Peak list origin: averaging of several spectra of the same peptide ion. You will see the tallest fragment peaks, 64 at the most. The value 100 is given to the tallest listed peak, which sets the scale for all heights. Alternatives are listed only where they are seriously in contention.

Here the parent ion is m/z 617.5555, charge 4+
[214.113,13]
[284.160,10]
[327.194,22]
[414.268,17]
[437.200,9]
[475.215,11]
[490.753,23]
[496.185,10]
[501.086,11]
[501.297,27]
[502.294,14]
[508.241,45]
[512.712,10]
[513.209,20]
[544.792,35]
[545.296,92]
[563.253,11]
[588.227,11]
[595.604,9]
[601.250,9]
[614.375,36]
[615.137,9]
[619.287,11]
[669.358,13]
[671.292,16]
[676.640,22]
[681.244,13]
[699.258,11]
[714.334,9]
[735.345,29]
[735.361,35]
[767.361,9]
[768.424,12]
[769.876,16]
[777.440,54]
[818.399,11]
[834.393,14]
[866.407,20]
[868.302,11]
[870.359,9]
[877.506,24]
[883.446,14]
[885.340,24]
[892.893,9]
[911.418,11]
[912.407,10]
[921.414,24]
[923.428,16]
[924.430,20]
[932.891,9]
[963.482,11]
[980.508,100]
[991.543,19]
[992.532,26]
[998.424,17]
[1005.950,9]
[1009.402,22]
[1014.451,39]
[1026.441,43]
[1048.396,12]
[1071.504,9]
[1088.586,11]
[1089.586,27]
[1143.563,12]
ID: NVIIWGNHSSSQ(deam)YPDVNHATVK
Confidence: 50%
Other possibilities: NVIIWGN(deam)HSSSQYPDVNHATVK [45%]
Too few site-determining ions to place the modification firmly.
Protein: Malate dehydrogenase, cytoplasmic (Q08062)
Position in protein: 181-202
Peak assignments (best match):
b2 214.113
b3 327.194
int(YPDV) 475.215
y9(2+) 490.753
int(PDVNH) 563.253
y16(3+) 595.604
y6 669.358
y18(3+) 676.640
y19(3+) 714.334
b13-H2O(2+) 735.345
y14(2+) 767.361
y7 768.424
y8-NH3 866.407
y8 883.446
y16(2+) 892.893
y17-H2O(2+) 912.407
y17(2+) 921.414
y9-NH3 963.482
y9 980.508
y18-NH3(2+) 1005.950
y18(2+) 1014.451
y10 1143.563

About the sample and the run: The sample comes from Zea mays. The fragmentation method was CID.